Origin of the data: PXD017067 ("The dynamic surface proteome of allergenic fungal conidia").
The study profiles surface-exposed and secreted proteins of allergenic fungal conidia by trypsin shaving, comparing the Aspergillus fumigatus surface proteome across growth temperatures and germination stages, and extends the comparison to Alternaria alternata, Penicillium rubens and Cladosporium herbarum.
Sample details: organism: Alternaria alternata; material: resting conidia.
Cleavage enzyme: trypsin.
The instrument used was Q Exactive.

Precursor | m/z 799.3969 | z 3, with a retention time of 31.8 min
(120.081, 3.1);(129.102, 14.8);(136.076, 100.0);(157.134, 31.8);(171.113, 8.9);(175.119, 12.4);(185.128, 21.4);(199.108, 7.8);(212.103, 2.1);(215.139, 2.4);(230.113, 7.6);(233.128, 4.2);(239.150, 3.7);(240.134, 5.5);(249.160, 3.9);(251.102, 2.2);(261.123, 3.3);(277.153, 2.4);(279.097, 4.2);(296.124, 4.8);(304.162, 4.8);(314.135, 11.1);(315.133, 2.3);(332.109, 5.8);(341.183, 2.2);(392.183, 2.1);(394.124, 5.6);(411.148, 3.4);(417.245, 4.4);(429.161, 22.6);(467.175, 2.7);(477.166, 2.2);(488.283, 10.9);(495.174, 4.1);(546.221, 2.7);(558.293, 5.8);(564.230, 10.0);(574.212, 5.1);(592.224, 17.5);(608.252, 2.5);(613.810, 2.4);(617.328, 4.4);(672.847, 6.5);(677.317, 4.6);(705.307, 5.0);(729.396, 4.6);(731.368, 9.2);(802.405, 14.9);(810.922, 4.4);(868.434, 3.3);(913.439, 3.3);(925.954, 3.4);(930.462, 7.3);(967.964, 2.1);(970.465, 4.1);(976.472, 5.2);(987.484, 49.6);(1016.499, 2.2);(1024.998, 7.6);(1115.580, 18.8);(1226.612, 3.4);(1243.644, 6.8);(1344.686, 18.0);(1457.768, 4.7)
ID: ALYPTDDYITQKGQANEAIER, probability 99%
Mass error: +1.4 ppm
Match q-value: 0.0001
Source protein: Rab GDP dissociation inhibitor (AA0117_g1274, A0A177DZI0)
Position in protein: 197-217
Precursor neutral mass: 2395.169 Da
Annotation: Y immonium (136.076), y9 (987.484), a2 (157.134), int. PTDD (429.161), b2 (185.128), y10 (1115.580), y12 (1344.686), int. PTDDY (592.224), y7 (802.405), y1 (175.119), int. PTD (314.135), y4 (488.283), y6 (731.368), int. PT-CO (171.113), int. PT (199.108), y18 2+ (1024.998), int. TQ (230.113), y8 (930.462), y11 (1243.644), y12 2+ (672.847), int. TDD (332.109), y10 2+ (558.293), int. DDY (394.124), y17 2+ (976.472), int. PTDDYI (705.307), y2 (304.162), int. PTD-H2O (296.124), y13 (1457.768), y13 2+ (729.396), y3 (417.245), y14 2+ (810.922), y5 (617.328), int. DY (279.097), int. YP-CO (233.128), y9-NH3 (970.465), int. TDDY (495.174), int. LY-CO (249.160), y11-NH3 (1226.612), y16 2+ (925.954), y15 2+ (868.434), y8-NH3 (913.439), int. YP (261.123), int. IT (215.139), y11-NH3 2+ (613.810), int. LY (277.153), int. DY-CO (251.102), int. TQ-H2O (212.103), y17-NH3 2+ (967.964), int. DYI (392.183)